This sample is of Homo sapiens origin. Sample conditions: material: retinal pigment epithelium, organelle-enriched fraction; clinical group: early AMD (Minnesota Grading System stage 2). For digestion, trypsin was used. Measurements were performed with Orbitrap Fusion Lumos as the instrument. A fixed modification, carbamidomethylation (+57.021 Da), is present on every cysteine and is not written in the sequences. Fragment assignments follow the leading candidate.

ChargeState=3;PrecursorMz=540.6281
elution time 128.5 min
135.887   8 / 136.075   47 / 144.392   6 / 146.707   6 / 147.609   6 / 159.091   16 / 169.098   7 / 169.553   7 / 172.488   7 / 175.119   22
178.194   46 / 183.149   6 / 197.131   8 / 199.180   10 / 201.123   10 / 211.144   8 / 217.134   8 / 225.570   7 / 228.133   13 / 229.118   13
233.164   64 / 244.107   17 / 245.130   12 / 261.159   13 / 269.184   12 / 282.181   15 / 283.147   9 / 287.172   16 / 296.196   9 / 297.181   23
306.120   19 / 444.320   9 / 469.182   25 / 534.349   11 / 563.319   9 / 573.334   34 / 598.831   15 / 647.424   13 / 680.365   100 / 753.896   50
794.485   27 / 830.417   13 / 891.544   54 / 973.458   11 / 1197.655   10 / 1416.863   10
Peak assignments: 175.12 y1, 647.42 y5, 794.49 y6, 891.54 y7, 563.32 y9++, 598.83 y10++, 680.37 y11++, 753.90 y12++, 261.16 b2, 973.46 b8, 233.16 a2, 217.13 int(PF-CO), 245.13 int(PF), 306.12 int(AD[Dehydrated]H), 469.18 int(YAD[Dehydrated]H), 136.08 Imm-Y
Plausible peptides:
#1 LFYAD[Dehydrated]HPFIFLVR, 0.85
Modifications: dehydration on D5 | Chemical formula: C83H114N18O16 | Monoisotopic mass: 1618.8660 Da | Mass error: -2.2 ppm | Share of listed intensity explained: 57% | Cleavages seen: 8 of 12 | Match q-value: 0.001 | Protein match: Serpin H1 (SERPINH1, P50454) | Taxon: Homo sapiens | Order not fixed by the main ion series: D5-H6, I9-V12